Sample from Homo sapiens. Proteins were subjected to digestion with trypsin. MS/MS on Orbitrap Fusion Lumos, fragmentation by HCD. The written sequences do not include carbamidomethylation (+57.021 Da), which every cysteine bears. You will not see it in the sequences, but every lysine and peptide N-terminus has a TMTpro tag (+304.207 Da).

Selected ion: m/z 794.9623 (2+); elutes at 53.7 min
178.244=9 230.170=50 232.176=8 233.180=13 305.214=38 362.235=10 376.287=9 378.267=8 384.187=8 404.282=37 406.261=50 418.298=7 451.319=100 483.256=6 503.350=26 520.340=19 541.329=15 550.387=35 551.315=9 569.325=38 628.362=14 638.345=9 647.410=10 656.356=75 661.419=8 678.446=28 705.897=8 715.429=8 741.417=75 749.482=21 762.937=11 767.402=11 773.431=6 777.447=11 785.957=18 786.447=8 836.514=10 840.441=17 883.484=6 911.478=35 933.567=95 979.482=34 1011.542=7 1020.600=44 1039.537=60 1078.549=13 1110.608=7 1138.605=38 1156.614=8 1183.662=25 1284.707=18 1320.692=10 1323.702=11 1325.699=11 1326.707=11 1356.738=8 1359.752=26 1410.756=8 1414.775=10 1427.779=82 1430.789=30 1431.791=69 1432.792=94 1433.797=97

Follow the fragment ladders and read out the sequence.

Taking the precursor at m/z 794.9623 with its charge of 2+, we get a neutral mass of 1587.910 Da.

The y series goes from the C-terminus, and its starting value is water plus a proton (19.018):
y1 451.319: +432.301 = K(+304.21)
y2 550.387: +99.068 = V
y3 678.446: +128.059 = Q
y4 749.482: +71.036 = A
y5 836.514: +87.032 = S
y6 933.567: +97.053 = P
y7 1020.600: +87.033 = S
y8 1183.662: +163.062 = Y
Gap from the last y ion to MH+: 405.26 = T with the terminal +304.21

The b-ion series, read from the N-terminus, with a start of 1.007 (one proton):
b1 406.261: +405.254 = T with the terminal +304.21
b2 569.325: +163.064 = Y
b3 656.356: +87.031 = S
b5 840.441: +184.085 = maybe P + S; order not shown
b6 911.478: +71.037 = A
b7 1039.537: +128.059 = Q
b8 1138.605: +99.068 = V
How far from the last b ion to MH+ minus water? 432.30 = K(+304.21)

The match is TYSPSAQVK (calculated mass 1587.912 Da).

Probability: 0.99
Annotated peaks: intact tag (305.214), a1 (378.267), int(PSAQ) (384.187), b1 (406.261), y1 (451.319), int(PSAQV) (483.256), a2 (541.329), y2 (550.387), b2-H2O (551.315), b2 (569.325), a3 (628.362), b3-H2O (638.345), b3 (656.356), y3-NH3 (661.419), y3 (678.446), y4 (749.482), prec-H2O^2 (785.957), prec-NH3^2 (786.447), y5 (836.514), b5 (840.441), a6 (883.484), b6 (911.478), y6 (933.567), a7 (1011.542), y7 (1020.600), b7 (1039.537), a8 (1110.608), b8 (1138.605), y8 (1183.662)